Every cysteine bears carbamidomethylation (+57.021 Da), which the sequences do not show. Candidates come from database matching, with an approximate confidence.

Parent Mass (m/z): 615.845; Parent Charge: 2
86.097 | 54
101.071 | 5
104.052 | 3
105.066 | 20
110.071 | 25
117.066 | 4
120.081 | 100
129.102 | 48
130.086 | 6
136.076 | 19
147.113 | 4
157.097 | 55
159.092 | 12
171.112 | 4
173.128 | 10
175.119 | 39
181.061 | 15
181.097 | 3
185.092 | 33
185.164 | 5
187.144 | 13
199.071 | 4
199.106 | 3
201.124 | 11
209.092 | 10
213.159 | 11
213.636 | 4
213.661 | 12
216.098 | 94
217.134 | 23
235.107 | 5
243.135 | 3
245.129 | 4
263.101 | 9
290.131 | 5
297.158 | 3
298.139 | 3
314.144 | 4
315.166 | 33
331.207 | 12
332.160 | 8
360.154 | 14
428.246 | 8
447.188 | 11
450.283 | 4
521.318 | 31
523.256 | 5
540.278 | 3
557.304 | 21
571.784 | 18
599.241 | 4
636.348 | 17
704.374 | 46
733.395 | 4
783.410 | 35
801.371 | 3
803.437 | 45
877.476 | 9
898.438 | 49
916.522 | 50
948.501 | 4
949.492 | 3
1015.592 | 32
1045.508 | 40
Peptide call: SQVLVFPEGVR
Assignment confidence: confident, 99%
Formula: C56H91N15O16; Explained intensity: 59%; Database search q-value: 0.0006; Protein: Calx-beta domain-containing protein (DPMN_033043, A0A9D4M330); Taxon: Dreissena polymorpha; Precursor neutral mass: 1229.675 Da; Stretches of unproven order: S1-Q2, P7-E8, G9-V10
Peak annotations:
86.097 | 54 "imm. L/I"
101.071 | 5 "imm. Q"
104.052 | 3 "none"
105.066 | 20 "none"
110.071 | 25 "none"
117.066 | 4 "none"
120.081 | 100 "imm. F"
129.102 | 48 "internal-GV-CO"
130.086 | 6 "none"
136.076 | 19 "none"
147.113 | 4 "none"
157.097 | 55 "internal-GV"
159.092 | 12 "none"
171.112 | 4 "none"
173.128 | 10 "none"
175.119 | 39 "y1"
181.061 | 15 "none"
181.097 | 3 "none"
185.092 | 33 "none"
185.164 | 5 "internal-VL-CO"
187.144 | 13 "none"
199.071 | 4 "b2-NH3"
199.106 | 3 "none"
201.124 | 11 "none"
209.092 | 10 "none"
213.159 | 11 "internal-VL"
213.636 | 4 "none"
213.661 | 12 "none"
216.098 | 94 "b2"
217.134 | 23 "internal-FP-CO"
235.107 | 5 "none"
243.135 | 3 "none"
245.129 | 4 "internal-FP"
263.101 | 9 "none"
290.131 | 5 "none"
297.158 | 3 "b3-H2O"
298.139 | 3 "b3-NH3"
314.144 | 4 "none"
315.166 | 33 "b3"
331.207 | 12 "y3"
332.160 | 8 "none"
360.154 | 14 "none"
428.246 | 8 "b4"
447.188 | 11 "none"
450.283 | 4 "none"
521.318 | 31 "none"
523.256 | 5 "none"
540.278 | 3 "y5-NH3"
557.304 | 21 "y5"
571.784 | 18 "none"
599.241 | 4 "none"
636.348 | 17 "none"
704.374 | 46 "y6"
733.395 | 4 "none"
783.410 | 35 "none"
801.371 | 3 "none"
803.437 | 45 "y7"
877.476 | 9 "none"
898.438 | 49 "none"
916.522 | 50 "y8"
948.501 | 4 "none"
949.492 | 3 "none"
1015.592 | 32 "y9"
1045.508 | 40 "none"
Probably co-isolated: SPFDFDAFKR, charge 2, m/z 615.30; its peaks: b2 185.092, b3 332.160, b4 447.188, y3 450.283, y4 521.318, y5 636.348, y6 783.410, y7 898.438, y8 1045.508

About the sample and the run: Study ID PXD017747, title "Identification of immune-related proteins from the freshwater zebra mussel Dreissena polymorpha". Sample origin: Dreissena polymorpha. Proteolysis: trypsin. Spectrometer: Q Exactive HF.